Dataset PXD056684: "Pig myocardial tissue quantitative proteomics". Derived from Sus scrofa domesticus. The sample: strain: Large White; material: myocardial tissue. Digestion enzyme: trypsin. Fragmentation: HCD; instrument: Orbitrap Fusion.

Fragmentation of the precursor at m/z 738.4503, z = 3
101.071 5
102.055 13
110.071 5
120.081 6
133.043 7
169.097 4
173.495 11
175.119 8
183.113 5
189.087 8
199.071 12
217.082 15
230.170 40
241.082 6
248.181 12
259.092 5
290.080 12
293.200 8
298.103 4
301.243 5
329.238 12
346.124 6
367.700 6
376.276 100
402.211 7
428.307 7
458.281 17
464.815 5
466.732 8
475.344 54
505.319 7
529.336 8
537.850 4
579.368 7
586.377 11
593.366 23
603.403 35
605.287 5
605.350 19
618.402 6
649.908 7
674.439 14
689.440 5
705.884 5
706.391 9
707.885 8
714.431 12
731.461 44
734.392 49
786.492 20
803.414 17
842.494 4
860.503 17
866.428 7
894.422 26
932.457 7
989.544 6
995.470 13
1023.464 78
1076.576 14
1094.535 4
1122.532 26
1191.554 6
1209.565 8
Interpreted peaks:
376.28 y1
505.32 y2
618.40 y3
689.44 y4
786.49 y5
707.89 y10^2
464.82 b4^2
529.34 b5^2
593.37 b6^2
649.91 b7^2
714.43 b8^2
101.07 immonium Q
102.06 immonium E
230.17 intact tag
Putative IDs:
1. [TMT6plex]-K[TMT6plex]VIEEQLEPALEK[TMT6plex] - confident
Calculated mass: 2212.3287 Da; Share of listed intensity explained: 27%; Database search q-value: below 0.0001; Order not fixed by the main ion series: K1-I3